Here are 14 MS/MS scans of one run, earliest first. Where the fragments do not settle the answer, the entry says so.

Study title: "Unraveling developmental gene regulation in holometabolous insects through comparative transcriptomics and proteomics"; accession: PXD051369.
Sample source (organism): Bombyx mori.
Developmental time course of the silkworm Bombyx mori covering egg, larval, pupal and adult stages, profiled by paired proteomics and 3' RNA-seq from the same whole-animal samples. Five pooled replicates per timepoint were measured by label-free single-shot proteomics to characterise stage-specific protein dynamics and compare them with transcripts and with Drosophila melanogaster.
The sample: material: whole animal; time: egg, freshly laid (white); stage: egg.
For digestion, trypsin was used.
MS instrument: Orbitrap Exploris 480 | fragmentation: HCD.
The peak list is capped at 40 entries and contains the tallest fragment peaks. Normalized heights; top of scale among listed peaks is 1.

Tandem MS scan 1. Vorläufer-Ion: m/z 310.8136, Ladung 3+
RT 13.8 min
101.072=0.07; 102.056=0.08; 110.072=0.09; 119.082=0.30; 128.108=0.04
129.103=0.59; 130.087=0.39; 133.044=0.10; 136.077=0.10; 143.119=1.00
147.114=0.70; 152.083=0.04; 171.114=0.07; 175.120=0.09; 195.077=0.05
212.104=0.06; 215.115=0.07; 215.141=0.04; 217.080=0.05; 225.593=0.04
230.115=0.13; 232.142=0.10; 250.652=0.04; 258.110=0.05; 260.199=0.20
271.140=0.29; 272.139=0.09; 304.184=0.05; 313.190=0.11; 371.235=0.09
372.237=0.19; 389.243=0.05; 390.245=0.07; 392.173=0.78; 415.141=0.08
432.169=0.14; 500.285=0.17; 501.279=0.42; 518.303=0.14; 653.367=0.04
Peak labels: no assignments
Likeliest peptide: not identified

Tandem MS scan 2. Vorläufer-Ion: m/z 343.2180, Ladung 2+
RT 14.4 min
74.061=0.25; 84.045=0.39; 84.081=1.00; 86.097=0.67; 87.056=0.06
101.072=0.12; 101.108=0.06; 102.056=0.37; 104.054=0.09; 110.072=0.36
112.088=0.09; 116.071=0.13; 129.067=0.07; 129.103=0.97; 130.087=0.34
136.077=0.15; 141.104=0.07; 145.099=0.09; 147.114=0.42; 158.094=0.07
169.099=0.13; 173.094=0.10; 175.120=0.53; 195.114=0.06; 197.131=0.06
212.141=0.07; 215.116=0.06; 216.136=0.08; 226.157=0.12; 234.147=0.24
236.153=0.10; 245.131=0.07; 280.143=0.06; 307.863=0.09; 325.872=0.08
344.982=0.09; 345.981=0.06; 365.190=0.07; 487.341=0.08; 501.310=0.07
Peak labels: no assignments
Likeliest peptide: no peptide assigned

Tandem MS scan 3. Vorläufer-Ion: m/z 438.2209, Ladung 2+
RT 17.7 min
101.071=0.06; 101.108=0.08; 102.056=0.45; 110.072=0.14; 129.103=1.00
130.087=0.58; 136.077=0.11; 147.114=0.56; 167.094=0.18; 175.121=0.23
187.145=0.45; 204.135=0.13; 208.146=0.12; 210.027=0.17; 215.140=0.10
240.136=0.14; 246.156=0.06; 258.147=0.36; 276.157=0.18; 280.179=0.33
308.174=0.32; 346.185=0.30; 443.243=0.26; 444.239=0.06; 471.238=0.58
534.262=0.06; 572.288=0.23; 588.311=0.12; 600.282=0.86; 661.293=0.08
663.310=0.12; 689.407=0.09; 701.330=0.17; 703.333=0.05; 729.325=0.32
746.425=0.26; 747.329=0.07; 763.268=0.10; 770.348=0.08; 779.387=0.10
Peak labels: no assignments
Likeliest peptide: unidentified

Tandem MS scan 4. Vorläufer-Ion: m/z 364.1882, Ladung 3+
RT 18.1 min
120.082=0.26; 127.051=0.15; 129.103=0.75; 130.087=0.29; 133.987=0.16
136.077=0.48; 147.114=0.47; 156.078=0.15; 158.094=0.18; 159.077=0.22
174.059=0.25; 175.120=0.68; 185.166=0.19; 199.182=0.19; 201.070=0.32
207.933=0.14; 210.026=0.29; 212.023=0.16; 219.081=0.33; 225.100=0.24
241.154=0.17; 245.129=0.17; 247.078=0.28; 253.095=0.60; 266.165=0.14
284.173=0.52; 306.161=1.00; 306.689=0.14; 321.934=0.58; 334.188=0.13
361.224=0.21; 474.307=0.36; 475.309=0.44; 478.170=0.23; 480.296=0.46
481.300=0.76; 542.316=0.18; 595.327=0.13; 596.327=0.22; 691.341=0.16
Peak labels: no assignments
Likeliest peptide: no reliable match

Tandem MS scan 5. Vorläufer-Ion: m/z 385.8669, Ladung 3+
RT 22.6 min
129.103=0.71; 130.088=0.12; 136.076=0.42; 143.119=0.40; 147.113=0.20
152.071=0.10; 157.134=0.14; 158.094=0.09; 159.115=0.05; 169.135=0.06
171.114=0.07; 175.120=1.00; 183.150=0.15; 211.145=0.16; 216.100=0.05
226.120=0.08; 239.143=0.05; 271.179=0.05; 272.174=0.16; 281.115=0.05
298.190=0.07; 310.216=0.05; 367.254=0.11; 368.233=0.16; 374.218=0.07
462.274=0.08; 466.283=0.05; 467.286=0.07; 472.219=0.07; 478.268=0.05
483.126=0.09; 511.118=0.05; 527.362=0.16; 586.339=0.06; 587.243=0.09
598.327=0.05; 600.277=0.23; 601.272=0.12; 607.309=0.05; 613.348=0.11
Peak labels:
- y_1+, 175.120
- immonium Y, 136.076
- y_2+, 272.174
- y_1-NH3+, 158.094
- y_5+, 586.339
Likeliest peptide: KYDYGKEPR (prob. 0.35); alternatively anything else (prob. 0.65)

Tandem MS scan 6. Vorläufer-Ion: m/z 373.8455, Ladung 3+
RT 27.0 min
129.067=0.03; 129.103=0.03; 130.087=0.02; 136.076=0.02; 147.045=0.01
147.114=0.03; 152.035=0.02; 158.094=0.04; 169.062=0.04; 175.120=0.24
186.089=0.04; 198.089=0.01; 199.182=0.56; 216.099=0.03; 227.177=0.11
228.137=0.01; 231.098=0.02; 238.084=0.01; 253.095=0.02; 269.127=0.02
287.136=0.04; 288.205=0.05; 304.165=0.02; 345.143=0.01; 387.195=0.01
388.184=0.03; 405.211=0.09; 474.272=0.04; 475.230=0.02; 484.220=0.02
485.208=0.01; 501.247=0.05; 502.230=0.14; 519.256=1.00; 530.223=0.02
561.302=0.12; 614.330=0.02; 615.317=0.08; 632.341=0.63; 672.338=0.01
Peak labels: no assignments
Likeliest peptide: unknown

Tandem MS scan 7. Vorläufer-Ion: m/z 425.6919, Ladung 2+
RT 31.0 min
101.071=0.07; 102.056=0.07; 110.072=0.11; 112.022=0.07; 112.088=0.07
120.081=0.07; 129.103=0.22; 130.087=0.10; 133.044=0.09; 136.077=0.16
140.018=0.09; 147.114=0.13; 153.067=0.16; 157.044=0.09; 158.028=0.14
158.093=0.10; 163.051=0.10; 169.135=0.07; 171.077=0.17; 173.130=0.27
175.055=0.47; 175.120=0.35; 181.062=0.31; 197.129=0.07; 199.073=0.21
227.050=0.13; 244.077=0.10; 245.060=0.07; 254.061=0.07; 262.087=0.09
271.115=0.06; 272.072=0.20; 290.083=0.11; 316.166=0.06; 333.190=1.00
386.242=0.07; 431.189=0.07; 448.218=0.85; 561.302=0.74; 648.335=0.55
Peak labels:
- y_3+, 333.190
- y_4+, 448.218
- y_5+, 561.302
- y_1+, 175.120
- b_2-H2O+, 272.072
- b_2+, 290.083
- y_1-NH3+, 158.093
- a_1+, 133.044
- a_2+, 262.087
- y_4-NH3+, 431.189
- immonium E, 102.056
- immonium R-NH3, 112.088
- y_3-NH3+, 316.166
Likeliest peptide: C(cam)ELDSAR (prob. 0.75); alternatively anything else (prob. 0.25)

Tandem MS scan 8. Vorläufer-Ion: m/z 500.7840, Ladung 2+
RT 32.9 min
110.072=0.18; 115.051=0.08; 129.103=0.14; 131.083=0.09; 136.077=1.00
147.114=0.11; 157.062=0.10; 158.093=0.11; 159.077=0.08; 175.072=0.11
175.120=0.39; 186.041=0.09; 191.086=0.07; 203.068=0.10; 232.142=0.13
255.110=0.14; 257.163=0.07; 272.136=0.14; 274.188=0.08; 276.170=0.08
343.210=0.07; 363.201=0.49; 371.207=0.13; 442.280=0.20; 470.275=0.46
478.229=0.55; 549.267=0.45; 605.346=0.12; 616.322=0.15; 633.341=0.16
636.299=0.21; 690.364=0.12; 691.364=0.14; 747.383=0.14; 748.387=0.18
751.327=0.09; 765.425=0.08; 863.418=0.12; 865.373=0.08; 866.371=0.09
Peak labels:
- y_1+, 175.120
- y_5+, 616.322
- y_1-NH3+, 158.093
Likeliest peptide: LSAIAQNQR (prob. 0.35); alternatively VSRSELPGR (prob. 0.20); alternatively anything else (prob. 0.45)
More than one sequence is compatible with the scan.
Likely co-fragmented peptide: DRVVYGGNSADSTR (3+), giving b_2+ 272.136, y_3+ 363.201, b_3+ 371.207, b_4+ 470.275, y_4+ 478.229, y_5+ 549.267, y_6+ 636.299, b_7+ 747.383

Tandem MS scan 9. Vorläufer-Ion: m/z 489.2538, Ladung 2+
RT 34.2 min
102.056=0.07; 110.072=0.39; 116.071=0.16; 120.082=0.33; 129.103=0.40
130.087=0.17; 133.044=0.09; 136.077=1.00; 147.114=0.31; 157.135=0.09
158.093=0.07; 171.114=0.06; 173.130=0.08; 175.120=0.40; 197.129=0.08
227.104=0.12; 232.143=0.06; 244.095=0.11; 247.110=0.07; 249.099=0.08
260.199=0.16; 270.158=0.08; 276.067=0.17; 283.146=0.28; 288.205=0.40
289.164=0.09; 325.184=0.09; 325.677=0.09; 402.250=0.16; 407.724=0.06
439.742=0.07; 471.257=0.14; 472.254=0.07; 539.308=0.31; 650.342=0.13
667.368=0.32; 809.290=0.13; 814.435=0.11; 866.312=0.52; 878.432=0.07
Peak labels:
- immonium Y, 136.077
- y_1+, 175.120
- immonium H, 110.072
- immonium F, 120.082
- y_5+, 667.368
- y_4+, 539.308
- a_2+, 283.146
- y_3+, 402.250
- y_5-NH3+, 650.342
- y_6+, 814.435
- y_5-NH3++, 325.677
- y_2+, 289.164
- y_4++, 270.158
- y_1-NH3+, 158.093
- y_6++, 407.724
Likeliest peptide: YFQHLNR (prob. 0.90)

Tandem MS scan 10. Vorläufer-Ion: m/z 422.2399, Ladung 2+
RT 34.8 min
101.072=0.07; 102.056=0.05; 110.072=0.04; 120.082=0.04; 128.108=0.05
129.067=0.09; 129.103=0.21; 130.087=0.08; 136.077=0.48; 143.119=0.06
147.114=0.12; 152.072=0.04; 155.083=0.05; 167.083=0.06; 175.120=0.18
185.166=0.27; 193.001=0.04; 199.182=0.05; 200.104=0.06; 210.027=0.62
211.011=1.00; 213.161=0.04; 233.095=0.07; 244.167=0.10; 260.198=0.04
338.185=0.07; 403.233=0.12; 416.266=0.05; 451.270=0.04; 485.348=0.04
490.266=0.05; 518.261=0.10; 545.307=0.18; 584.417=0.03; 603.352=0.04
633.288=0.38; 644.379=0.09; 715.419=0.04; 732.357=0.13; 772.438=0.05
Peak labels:
- y_4+, 545.307
- y_1+, 175.120
- b_2+, 129.067
- y_5+, 644.379
- a_2+, 101.072
- b_3+, 200.104
- immonium E, 102.056
- y_7+, 772.438
- y_3+, 416.266
- y_6+, 715.419
Likeliest peptide: AGAVEQLR (prob. 0.95)

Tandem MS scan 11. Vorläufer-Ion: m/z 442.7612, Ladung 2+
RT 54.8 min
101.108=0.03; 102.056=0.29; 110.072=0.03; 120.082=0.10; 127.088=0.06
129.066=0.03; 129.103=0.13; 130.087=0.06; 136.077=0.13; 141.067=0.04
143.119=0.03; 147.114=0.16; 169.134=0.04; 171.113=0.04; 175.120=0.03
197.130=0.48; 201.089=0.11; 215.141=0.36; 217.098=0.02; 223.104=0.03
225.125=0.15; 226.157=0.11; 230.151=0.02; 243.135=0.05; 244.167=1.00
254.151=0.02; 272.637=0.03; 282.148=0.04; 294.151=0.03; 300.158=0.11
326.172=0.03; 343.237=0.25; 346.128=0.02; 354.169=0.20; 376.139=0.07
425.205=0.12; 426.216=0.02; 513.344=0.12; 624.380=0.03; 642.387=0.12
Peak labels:
- y_2+, 244.167
- internal VP, 197.130
- a_2+, 215.141
- a_1+, 102.056
- y_3+, 343.237
- b_3-H2O+, 354.169
- y_1+, 147.114
- b_2-H2O+, 225.125
- y_1-H2O+, 129.103
- b_4-H2O+, 425.205
- y_6+, 642.387
- y_5+, 513.344
- internal EAV, 300.158
- y_2-H2O+, 226.157
- internal EA, 201.089
- y_1-NH3+, 130.087
- b_2+, 243.135
- internal EAV-H2O, 282.148
- internal AV, 171.113
- internal VP-CO, 169.134
- y_6-H2O+, 624.380
- internal AV-CO, 143.119
- immonium K, 101.108
Likeliest peptide: ELEAVVPK (prob. 0.90)

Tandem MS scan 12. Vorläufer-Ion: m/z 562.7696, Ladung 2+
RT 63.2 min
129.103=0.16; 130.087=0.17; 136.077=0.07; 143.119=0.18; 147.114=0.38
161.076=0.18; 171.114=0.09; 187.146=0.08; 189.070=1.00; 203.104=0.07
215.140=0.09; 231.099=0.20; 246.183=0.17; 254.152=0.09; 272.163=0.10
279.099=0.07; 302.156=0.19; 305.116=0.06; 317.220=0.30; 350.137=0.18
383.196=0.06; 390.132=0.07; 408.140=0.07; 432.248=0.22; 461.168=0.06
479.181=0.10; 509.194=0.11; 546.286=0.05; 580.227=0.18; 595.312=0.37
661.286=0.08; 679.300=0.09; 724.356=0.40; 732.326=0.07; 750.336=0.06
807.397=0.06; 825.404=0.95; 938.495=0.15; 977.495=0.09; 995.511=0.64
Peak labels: no assignments
Likeliest peptide: no reliable match

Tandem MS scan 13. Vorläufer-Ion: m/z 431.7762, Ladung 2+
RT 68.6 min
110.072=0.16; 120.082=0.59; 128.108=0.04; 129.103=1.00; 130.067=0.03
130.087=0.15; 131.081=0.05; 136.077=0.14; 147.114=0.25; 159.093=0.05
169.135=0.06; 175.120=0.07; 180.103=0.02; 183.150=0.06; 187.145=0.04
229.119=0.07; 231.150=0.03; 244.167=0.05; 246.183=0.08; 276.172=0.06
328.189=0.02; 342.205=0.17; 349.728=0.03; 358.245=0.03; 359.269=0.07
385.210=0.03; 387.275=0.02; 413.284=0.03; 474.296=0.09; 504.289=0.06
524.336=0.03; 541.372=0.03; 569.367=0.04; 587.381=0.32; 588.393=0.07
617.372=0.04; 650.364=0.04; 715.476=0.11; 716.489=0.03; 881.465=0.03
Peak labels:
- y_1-H2O+, 129.103
- immonium F, 120.082
- y_5+, 587.381
- y_1+, 147.114
- internal IDL, 342.205
- y_1-NH3+, 130.087
- y_6+, 715.476
- y_4+, 474.296
- y_2+, 246.183
- internal ID, 229.119
- y_3+, 359.269
- b_2+, 276.172
- b_4+, 504.289
- b_5+, 617.372
- y_5-H2O+, 569.367
- y_6++, 358.245
- y_6-NH3++, 349.728
- internal DLV, 328.189
Likeliest peptide: FKIDLVK (prob. 0.95)

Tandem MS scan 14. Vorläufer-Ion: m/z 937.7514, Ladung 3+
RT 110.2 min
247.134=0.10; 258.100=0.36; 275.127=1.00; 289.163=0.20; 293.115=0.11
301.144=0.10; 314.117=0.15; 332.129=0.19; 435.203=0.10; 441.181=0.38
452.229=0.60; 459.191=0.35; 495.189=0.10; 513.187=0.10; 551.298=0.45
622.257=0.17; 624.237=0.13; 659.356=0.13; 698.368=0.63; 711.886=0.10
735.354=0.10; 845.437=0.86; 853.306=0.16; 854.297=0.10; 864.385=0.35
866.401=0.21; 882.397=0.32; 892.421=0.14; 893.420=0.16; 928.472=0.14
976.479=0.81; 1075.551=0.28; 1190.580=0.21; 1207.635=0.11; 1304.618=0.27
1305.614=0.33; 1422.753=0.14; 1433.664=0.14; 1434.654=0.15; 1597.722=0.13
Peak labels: no assignments
Likeliest peptide: none found